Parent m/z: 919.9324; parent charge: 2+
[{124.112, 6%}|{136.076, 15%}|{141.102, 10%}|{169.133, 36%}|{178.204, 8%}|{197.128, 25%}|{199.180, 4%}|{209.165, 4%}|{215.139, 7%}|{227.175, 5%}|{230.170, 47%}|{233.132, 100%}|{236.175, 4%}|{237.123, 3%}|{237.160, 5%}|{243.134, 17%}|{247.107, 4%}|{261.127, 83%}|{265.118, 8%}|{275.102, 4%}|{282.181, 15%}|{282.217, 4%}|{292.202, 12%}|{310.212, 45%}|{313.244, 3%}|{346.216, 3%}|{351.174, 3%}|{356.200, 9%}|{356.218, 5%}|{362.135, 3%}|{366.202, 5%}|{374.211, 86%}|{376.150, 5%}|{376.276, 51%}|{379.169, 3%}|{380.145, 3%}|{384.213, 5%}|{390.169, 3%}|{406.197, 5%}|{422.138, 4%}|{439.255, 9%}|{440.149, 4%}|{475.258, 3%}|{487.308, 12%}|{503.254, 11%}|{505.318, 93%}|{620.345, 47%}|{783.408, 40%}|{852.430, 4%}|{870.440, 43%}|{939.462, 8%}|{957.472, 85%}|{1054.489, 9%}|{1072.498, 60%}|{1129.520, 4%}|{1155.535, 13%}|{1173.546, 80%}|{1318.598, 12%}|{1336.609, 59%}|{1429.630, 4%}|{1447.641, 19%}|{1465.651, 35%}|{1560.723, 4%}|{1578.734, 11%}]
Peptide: M[+15.9949]LLEYTDSSYDEK[+229.1629]
Conf.: 99%
Next best: none close
Modifications: oxidation on M1 and a TMT 6/10/11-plex tag on K13; Chemical formula: C77[13C]4H124N15[15N]O30S; Calculated mass: 1837.8495 Da; Error: +0.4 ppm; Cleavages seen: 11 of 12; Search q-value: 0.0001; Species: Mus musculus; Measured neutral mass: 1837.850 Da
What each peak is: 376.276 y1; 505.318 y2; 620.345 y3; 783.408 y4; 870.440 y5; 957.472 y6; 1072.498 y7; 1173.546 y8; 1336.609 y9; 1465.651 y10; 1578.734 y11; 261.127 b2; 374.211 b3; 503.254 b4; 487.308 y2-H2O; 852.430 y5-H2O; 939.462 y6-H2O; 1054.489 y7-H2O; 1155.535 y8-H2O; 1318.598 y9-H2O; 1447.641 y10-H2O; 1560.723 y11-H2O; 197.128 b2-CH4SO; 310.212 b3-CH4SO; 356.200 b3-H2O; 439.255 b4-CH4SO; 233.132 a2; 346.216 a3; 475.258 a4; 199.180 int LL-CO; 215.139 int LE-CO; 227.175 int LL; 237.123 int YT-CO; 243.134 int LE; 247.107 int YT-H2O; 265.118 int YT; 356.218 int LLE; 362.135 int YTD-H2O; 380.145 int YTD; 406.197 int LEY; 136.076 imm Y; 230.170 tag ion

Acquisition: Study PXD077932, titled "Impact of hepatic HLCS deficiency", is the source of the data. Species sampled: Mus musculus. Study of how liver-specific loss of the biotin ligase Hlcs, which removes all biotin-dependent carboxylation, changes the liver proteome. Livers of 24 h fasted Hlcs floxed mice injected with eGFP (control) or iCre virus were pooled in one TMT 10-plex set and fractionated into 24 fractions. The sample: run type: fraction series; material: liver; genotype: Hlcs floxed; time: 24 h fasted; tmt mix: eGFP-injected control and iCre-injected Hlcs liver knockout; fraction: 7. Digestion was done with trypsin. MS2 spectra: HCD, acquired on Orbitrap Fusion Lumos.